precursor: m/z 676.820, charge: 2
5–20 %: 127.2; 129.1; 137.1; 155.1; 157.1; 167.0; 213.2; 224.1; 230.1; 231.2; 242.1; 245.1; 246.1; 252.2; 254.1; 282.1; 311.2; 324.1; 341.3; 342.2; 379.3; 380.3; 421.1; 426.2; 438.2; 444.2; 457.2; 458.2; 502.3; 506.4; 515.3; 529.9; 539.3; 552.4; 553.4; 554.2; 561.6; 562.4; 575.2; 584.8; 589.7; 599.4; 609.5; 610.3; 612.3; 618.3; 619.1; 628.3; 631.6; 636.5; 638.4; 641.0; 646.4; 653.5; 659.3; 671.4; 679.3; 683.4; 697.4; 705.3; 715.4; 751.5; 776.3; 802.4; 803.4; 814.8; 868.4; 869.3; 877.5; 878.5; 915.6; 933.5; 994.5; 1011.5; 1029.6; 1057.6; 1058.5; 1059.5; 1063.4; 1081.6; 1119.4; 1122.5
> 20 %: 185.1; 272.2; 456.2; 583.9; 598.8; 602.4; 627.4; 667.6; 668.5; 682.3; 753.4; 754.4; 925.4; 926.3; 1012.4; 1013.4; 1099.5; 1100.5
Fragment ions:
y1 +R[Label:13C(6)15N(4)]: 185.1
y2 +S: 272.2
y4 +PS: 456.2
y6 +PE: 682.3
y7 +A: 753.4
y8 +D: 868.4
y9 +G: 925.4
y10 +S: 1012.4
y11 +S: 1099.5
y12++ +P: 598.8
y13++ +G: 627.4
b2 +VG: 157.1
b3 +P: 254.1
b11: 994.5
b12 +S: 1081.6
y4-H2O: 438.2
b12-H2O: 1063.4
a2: 129.1
y4 13C: 457.2
y6 13C: 683.4
y7 13C: 754.4
y8 13C: 869.3
y9 13C: 926.3
y10 13C: 1013.4
y11 13C: 1100.5
Top hit: VGPSSGDAPEPSSR[Label:13C(6)15N(4)]
Estimated confidence: firm
Modified residues: a heavy SILAC label on R14; Theoretical neutral mass: 1351.6243 Da; Share of listed intensity explained: 44%; Backbone bonds with an ion: 12 of 13; Protein match: Leucine zipper protein 1 (LUZP1, Q86V48); Protein's organism: Homo sapiens; Order not fixed by the main ion series: P9-E10

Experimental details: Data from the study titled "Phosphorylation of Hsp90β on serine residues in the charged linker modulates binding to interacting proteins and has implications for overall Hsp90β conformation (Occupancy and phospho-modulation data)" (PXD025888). The biological source of the sample is Homo sapiens. The measurements were made on Orbitrap Fusion. Low-resolution MS/MS; allow 0.5 m/z on fragment masses.